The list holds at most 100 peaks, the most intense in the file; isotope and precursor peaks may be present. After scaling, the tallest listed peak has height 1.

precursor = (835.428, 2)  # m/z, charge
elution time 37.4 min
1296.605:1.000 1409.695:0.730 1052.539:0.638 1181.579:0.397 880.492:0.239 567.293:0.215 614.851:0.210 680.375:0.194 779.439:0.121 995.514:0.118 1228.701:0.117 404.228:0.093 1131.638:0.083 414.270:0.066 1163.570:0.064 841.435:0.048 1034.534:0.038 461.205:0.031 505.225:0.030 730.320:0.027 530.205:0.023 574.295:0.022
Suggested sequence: LFLDEGDTVIYTAGR (99%)
Modifications: none; Formula: C75H116N18O25; Theoretical neutral mass: 1668.8359 Da; Intensity explained: 85%; Cleavages seen: 10 of 14; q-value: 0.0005; Precursor neutral mass: 1668.841 Da; Order not shown by the fragments: L1-F2, T12-R15
Fragment matches: 404.228 = y4 | 567.293 = y5 | 680.375 = y6 | 779.439 = y7 | 880.492 = y8 | 995.514 = y9 | 1034.534 = y10-18 | 1052.539 = y10 | 1163.570 = y11-18 | 1181.579 = y11 | 1296.605 = y12 | 1409.695 = y13

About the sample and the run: Origin (species): Arabidopsis thaliana. Conditions of this sample: strain: Col-0; time: 2.5 weeks growth; medium: soil, 16 hour photoperiod. Digestion of the proteins employed trypsin. Spectra from Q Exactive.